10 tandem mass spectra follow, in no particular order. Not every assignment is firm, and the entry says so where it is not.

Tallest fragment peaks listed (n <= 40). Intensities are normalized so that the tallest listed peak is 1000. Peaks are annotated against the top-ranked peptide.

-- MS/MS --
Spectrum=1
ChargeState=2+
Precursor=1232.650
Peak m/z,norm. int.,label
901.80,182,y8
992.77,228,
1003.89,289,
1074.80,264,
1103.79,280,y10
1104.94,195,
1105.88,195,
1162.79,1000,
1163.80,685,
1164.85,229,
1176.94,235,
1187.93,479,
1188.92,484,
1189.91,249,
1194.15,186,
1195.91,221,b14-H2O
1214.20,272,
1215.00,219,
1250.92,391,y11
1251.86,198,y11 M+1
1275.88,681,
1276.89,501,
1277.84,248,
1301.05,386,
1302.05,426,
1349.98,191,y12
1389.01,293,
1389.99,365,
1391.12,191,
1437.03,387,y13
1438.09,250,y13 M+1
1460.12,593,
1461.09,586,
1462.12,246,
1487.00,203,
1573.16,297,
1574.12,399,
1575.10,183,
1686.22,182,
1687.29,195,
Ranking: {"VGVLVGSGMGGLSVFSDGVQSLIER with an M+1 precursor": "moderate, 80%", "none of these": "very low, 20%"}

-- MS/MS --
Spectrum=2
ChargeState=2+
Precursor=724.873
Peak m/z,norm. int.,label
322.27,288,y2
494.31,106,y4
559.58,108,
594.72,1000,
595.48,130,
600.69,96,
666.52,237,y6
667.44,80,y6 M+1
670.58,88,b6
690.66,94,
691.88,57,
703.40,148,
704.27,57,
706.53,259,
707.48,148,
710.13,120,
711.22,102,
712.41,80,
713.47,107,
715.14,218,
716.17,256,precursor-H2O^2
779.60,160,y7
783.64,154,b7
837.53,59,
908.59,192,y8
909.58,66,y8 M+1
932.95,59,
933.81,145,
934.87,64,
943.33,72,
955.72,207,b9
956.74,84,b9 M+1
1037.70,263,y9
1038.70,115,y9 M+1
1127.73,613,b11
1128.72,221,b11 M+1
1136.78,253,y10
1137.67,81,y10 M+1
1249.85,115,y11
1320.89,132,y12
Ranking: {"KAIVEEIGDGDFR": "very high, 99%"}
Monoisotopic mass: 1447.7307 Da

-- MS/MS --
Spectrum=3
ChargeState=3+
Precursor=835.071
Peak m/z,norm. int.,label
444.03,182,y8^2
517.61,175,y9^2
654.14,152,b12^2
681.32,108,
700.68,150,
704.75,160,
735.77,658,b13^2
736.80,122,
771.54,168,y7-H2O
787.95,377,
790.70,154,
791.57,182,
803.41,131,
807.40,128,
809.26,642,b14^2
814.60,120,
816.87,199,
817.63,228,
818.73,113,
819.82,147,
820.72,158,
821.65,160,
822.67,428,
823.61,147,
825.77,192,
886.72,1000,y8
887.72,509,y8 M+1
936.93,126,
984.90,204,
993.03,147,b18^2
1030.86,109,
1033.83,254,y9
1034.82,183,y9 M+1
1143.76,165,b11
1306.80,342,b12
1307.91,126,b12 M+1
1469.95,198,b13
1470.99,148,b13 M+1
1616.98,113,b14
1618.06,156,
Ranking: {"AALVNDESDVEYYFPGTLTEIR with an M+1 precursor": "very low, 25%", "AALVN[+0.9840]DESDVEYYFPGTLTEIR": "very low, 20%", "none of these": "low, 55%"}
The 1 Da shift has two readings: isotope or deamidation.

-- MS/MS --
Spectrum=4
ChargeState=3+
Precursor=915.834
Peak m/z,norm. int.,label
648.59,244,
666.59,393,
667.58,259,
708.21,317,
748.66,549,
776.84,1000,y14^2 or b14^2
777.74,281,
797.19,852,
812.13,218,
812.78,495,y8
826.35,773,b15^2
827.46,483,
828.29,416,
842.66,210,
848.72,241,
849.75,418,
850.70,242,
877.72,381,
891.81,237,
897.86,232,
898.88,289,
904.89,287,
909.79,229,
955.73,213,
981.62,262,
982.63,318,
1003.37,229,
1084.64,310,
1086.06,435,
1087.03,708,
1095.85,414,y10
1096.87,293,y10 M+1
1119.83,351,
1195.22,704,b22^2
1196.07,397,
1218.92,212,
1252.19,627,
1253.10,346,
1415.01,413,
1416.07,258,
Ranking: {"PIAESAIIVHYIDEVWPGTSPLLPK": "very low, 25%", "none of these": "moderate, 75%"}

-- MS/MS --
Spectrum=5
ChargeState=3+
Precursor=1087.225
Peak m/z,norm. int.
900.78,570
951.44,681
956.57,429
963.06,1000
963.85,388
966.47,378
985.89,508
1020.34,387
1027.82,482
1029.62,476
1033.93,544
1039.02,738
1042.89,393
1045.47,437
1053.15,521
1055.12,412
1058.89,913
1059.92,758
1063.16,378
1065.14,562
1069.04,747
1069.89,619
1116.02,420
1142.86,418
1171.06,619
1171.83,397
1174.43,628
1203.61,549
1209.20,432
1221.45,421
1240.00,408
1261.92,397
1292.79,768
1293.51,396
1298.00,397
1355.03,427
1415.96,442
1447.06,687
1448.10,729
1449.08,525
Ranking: unknown

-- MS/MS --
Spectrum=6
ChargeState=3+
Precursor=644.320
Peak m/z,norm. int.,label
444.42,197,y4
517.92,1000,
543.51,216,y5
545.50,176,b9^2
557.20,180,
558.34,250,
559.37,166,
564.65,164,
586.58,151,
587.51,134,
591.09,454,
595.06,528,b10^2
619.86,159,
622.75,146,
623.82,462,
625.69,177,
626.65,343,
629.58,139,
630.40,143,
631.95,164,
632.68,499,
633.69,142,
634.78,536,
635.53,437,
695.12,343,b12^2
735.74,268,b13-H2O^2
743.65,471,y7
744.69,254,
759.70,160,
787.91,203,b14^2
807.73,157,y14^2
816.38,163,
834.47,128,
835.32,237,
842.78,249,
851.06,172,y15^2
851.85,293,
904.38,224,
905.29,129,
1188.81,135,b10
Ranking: {"DDSTW[+3.9949]DHEVVVTVSPLK": "very low, 35%", "none of these": "moderate, 65%"}

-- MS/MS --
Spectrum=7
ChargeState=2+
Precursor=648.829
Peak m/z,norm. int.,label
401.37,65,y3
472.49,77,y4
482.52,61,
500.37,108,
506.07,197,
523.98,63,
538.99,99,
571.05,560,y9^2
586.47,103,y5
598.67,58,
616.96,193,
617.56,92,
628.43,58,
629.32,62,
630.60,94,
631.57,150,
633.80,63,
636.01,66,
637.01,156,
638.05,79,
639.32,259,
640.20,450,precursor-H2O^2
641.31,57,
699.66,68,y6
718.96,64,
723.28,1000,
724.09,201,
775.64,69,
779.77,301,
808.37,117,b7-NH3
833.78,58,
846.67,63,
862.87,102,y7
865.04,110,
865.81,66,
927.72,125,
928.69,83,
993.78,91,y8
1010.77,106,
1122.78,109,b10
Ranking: {"GVM[+15.9949]MM[+31.9898]LNALIR": "low, 55%", "GVMM[+15.9949]M[+31.9898]LNALIR": "very low, 30%", "none of these": "very low, 15%"}
Localization is not certain.
Taxon: Selaginella moellendorffii

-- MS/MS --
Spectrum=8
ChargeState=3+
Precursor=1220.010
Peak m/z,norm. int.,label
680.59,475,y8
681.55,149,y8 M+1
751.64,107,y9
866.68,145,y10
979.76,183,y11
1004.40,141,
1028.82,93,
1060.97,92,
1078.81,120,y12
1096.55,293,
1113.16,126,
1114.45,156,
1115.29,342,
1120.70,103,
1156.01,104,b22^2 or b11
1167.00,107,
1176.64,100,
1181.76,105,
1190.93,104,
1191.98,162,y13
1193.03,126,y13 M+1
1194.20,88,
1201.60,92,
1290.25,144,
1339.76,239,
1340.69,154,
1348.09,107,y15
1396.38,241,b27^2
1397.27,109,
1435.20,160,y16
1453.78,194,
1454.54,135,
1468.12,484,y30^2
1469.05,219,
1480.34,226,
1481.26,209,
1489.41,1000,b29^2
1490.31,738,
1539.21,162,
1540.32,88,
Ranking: {"VTRPVLGITFAPEQSVEQ[+0.9840]LGVSGVLVLDAPPGGPAGK with an M+1 precursor": "very low, 30%", "VTRPVLGITFAPEQ[+0.9840]SVEQLGVSGVLVLDAPPGGPAGK with an M+1 precursor": "very low, 30%", "VTRPVLGITFAPEQSVEQLGVSGVLVLDAPPGGPAGK with an M+2 precursor": "very low, 25%"}
The 1 Da shift has two readings: isotope or deamidation.

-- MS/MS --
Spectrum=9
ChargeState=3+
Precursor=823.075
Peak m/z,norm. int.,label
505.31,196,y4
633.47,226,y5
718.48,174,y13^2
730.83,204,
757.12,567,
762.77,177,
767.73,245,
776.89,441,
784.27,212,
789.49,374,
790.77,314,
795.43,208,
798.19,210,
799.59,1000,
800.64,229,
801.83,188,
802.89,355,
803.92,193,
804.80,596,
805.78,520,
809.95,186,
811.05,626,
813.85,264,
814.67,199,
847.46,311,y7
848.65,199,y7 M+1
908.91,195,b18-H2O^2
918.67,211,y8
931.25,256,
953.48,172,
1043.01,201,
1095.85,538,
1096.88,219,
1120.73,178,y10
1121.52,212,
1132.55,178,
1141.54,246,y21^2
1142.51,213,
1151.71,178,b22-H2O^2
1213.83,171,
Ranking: {"NAWSVAAIMSAIMTTATIQDNEK with an M+1 precursor": "moderate, 75%", "none of these": "very low, 25%"}

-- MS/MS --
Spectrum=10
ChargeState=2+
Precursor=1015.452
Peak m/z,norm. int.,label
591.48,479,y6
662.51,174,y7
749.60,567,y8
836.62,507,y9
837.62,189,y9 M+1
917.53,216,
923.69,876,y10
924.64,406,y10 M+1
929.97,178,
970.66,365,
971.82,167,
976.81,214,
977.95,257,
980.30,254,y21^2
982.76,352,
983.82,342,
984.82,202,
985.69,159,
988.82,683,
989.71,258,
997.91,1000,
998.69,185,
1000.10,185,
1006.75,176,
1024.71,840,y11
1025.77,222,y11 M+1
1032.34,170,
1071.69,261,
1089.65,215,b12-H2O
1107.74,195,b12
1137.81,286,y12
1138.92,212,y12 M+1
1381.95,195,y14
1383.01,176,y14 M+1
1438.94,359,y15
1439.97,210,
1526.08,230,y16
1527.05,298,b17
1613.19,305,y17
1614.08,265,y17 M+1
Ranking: {"ATSSASSGDELTSSSASSAGNR": "very high, 99%"}
Monoisotopic mass: 2028.8832 Da | Taxon: Selaginella moellendorffii

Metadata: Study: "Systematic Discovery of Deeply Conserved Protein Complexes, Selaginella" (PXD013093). Biological source: Selaginella moellendorffii. Native extract in Tris/NaCl/NP40 buffer; SEC or triple-column ion exchange (PolyWax, PolyWax, PolyCAT) HPLC fractionation; SP3 or ultrafiltration buffer exchange, reduction/alkylation, trypsin digest, C18 desalting; 75 min data-dependent LC-MS/MS on Orbitrap Fusion/Lumos. enzyme=trypsin. MS/MS acquired on Orbitrap Fusion Lumos. MS2 resolution: low (0.5 m/z tolerance).